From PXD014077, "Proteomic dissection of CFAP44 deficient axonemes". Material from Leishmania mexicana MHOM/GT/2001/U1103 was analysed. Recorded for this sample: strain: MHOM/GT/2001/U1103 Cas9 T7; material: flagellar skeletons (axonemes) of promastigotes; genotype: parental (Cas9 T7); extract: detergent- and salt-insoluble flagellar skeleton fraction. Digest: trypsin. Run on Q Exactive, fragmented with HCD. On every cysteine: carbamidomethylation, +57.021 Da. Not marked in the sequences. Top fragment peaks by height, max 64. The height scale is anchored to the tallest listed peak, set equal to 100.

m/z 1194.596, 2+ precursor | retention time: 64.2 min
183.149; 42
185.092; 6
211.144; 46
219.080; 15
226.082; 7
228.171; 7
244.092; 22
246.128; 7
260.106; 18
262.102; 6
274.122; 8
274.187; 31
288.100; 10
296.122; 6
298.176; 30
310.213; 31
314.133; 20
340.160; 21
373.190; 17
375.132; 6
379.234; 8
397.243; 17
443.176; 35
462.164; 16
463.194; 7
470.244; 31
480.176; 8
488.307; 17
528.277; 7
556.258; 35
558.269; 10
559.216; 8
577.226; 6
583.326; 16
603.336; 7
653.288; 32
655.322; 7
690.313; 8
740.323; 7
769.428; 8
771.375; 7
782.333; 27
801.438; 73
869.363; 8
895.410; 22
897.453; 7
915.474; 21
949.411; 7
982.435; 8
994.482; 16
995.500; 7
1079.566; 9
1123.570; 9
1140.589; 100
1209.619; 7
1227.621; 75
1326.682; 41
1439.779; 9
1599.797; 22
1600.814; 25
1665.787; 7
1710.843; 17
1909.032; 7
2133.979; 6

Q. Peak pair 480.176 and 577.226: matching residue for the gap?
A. The residue mass of proline (P) is 97.053, which matches the gap of 97.050.

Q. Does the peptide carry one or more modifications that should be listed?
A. None to report.

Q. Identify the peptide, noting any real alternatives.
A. SSSMSPIVCIVSPGANPTDEIVK (99%)

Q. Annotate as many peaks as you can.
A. 183.149 int. PI-CO, 185.092 int. SP, 211.144 int. PI, 219.080 int. SM, 228.171 y2-H2O+, 244.092 b3-H2O+, 246.128 int. CI-CO, 260.106 int. VC, 262.102 b3+, 274.122 int. CI, 296.122 int. PTD-H2O, 298.176 int. SPI, 310.213 int. PIV, 314.133 int. PTD, 340.160 int. PGAN, 373.190 int. IVC, 375.132 b4-H2O+, 397.243 int. SPIV, 443.176 int. PTDE, 462.164 b5-H2O+, 470.244 int. PIVC, 480.176 b5+, 488.307 y4+, 556.258 int. PTDEI, 559.216 b6-H2O+, 577.226 b6+, 583.326 int. PIVCI, 603.336 y5+, 690.313 b7+, 771.375 b8-H2O+, 801.438 y7+, 897.453 y8-H2O+, 915.474 y8+, 949.411 b9+, 1123.570 y11-NH3+, 1140.589 y11+, 1209.619 y12-H2O+, 1227.621 y12+, 1326.682 y13+, 1439.779 y14+, 1599.797 y15+, 1600.814 y15+ 13C, 1909.032 y18+